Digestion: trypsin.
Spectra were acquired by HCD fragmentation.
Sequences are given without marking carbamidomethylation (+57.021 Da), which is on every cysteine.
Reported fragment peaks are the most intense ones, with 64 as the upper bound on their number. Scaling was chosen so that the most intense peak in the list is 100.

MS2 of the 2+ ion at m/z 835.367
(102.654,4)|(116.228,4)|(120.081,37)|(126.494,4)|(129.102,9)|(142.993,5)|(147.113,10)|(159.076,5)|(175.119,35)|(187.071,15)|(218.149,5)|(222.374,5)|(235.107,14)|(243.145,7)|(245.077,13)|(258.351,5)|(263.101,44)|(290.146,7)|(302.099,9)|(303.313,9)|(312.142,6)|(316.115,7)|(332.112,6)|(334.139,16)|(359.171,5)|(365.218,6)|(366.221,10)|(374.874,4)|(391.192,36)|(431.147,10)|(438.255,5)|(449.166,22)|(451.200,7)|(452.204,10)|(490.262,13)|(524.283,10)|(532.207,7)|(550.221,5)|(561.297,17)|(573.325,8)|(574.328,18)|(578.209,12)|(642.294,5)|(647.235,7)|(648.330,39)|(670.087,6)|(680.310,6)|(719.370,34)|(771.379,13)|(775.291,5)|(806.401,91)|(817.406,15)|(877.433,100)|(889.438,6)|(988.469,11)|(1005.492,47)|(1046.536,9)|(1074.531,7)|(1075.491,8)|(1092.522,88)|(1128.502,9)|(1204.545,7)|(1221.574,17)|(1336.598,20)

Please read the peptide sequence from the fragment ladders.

For precursor m/z 835.367 and charge 2+: neutral mass 1668.719 Da.

y ladder, read from the C-terminal end, beginning with water plus a proton (19.018):
y1 175.119: +156.101 = R
y2 290.146: +115.027 = D
y3 391.192: +101.046 = T
y4 490.262: +99.070 = V
y5 561.297: +71.035 = A
y6 648.330: +87.033 = S
y7 719.370: +71.040 = A
y8 806.401: +87.031 = S
y9 877.433: +71.032 = A
y10 1005.492: +128.059 = Q
y11 1092.522: +87.030 = S
y12 1221.574: +129.052 = E
y13 1336.598: +115.024 = D
From the last y ion to the whole peptide (MH+): 333.13 = a gap, perhaps F + W, or M(+15.99) + W

In the b series, reading runs from the N-terminus and begins at a proton (1.007):
b2 263.101: +262.094 = a gap, perhaps D + F, or M + M
b3 334.139: +71.038 = A
b4 449.166: +115.027 = D
b5 578.209: +129.043 = E

Combined: [262.094]ADESQASASAVTDR. These steps give only the mass of each gap.

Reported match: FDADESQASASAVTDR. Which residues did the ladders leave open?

262.094 Da is FD, whose residues add up to 262.095.
Whole peptide: calculated 1668.723 Da, measured 1668.719.

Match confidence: 0.99
Peak assignments: 175.12: y1, 290.15: y2, 391.19: y3, 490.26: y4, 561.30: y5, 648.33: y6, 719.37: y7, 806.40: y8, 877.43: y9, 1005.49: y10, 1092.52: y11, 1221.57: y12, 1336.60: y13, 263.10: b2, 334.14: b3, 449.17: b4, 578.21: b5, 988.47: y10-NH3, 1075.49: y11-NH3, 1204.55: y12-NH3, 647.24: b6-H2O, 775.29: b7-H2O, 235.11: a2, 159.08: AS internal, 187.07: DA internal, 245.08: DE internal, 302.10: DAD internal, 316.12: ADE internal, 120.08: immonium F